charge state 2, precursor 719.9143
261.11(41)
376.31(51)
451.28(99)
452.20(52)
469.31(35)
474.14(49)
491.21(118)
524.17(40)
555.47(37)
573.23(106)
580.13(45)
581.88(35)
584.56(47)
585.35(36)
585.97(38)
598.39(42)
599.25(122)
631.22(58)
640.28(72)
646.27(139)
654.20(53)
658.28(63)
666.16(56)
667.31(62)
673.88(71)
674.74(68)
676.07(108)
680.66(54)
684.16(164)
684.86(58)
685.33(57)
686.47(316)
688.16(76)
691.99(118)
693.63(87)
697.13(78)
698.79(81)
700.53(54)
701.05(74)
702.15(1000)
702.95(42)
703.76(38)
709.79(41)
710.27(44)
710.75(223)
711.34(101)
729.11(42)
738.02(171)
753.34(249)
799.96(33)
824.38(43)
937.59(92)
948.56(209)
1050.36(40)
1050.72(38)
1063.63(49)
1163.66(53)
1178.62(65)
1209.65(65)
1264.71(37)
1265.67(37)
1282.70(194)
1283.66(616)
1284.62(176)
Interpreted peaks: 376.31 = b(1) | 491.21 = b(2) | 598.39 = y(5)-NH3 | 686.47 = y(6) | 710.75 = parent-H2O^2+ | 753.34 = b(4) | 824.38 = b(5) | 937.59 = b(6) | 948.56 = y(8) | 1050.72 = b(7) | 1063.63 = y(9) | 1163.66 = b(8) | 1264.71 = b(9) | 1265.67 = b(9) iso1
Assignment: (+304.21)-ADFDALLLTR, probability 99%
Formula: C59[13C]7H108N14[15N]2O19
Precursor mass error: -0.8 ppm
Explained intensity: 23%
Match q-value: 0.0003
Protein: FAD-binding protein (KY5_6674, A0A291QJE3)
Organism: Streptomyces formicae
Stretches of unproven order: F3-D4

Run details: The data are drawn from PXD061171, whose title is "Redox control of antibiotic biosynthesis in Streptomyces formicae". Species sampled: Streptomyces formicae. Sample conditions: material: whole-cell biomass; medium: SFM agar; time: 5 days growth. The sample was digested using trypsin. MS2 spectra: CID, acquired on Orbitrap Eclipse. Expect fragment mass errors of up to 0.5 m/z.